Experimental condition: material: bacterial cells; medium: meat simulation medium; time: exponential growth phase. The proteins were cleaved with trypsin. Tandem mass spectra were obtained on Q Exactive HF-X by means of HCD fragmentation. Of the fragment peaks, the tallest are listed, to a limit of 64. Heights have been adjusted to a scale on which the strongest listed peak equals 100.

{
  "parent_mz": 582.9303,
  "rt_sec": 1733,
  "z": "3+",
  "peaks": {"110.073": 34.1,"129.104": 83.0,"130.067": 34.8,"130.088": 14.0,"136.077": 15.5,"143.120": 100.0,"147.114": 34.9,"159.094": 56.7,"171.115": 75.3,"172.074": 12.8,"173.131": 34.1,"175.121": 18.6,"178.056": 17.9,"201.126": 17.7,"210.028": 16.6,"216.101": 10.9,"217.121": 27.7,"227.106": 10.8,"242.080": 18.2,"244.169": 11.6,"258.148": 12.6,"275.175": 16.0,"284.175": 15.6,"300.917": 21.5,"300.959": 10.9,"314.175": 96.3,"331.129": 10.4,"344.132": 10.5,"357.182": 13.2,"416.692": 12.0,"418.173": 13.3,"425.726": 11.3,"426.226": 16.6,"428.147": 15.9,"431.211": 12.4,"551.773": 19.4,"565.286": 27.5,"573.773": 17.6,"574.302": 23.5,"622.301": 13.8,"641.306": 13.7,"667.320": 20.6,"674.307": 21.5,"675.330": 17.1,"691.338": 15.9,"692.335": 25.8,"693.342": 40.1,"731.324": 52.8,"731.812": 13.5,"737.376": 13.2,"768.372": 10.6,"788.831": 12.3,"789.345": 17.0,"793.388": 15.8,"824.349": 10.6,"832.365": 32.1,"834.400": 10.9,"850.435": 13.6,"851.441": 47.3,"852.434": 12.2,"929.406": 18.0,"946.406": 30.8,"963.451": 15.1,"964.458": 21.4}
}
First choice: VANGSDAWNTGGADM[Oxidation]HK
Assignment confidence: confident
Alternative assignments: nothing close
Molecular formula: C71H107N23O27S
Bond coverage: 10 of 16
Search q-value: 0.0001
Ions assigned: 110.07 Imm-H, 129.10 y1-18, 130.09 y1-17, 143.12 a2, 147.11 y1, 159.09 Imm-W, 171.12 b2, 216.10 TGG internal, 284.18 y2, 331.13 GSDA internal, 416.69 y8^2+, 431.21 y3, 667.32 y7-64, 674.31 y6, 731.32 y7, 731.81 y14^2+, 768.37 y8-64, 788.83 y15^2+, 824.35 y16^2+, 832.37 y8, 929.41 y9-17, 946.41 y9